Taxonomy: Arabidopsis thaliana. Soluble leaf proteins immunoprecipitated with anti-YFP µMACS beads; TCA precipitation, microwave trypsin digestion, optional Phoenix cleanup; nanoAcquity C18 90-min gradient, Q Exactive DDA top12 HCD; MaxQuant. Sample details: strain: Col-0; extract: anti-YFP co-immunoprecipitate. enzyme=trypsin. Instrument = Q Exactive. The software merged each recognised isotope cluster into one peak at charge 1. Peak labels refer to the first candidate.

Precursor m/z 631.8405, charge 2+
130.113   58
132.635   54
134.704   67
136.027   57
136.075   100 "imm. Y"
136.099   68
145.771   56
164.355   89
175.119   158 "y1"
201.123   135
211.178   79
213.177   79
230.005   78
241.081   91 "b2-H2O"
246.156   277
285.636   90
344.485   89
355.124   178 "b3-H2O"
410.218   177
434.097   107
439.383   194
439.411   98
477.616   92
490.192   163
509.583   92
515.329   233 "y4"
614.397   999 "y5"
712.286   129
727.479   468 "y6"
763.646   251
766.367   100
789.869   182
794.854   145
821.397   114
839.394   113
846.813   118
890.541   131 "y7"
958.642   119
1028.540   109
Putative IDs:
1. EENYLVQVIR [almost certain]
Molecular formula: C56H91N15O18; Calculated monoisotopic mass: 1261.6667 Da; Matched intensity: 40%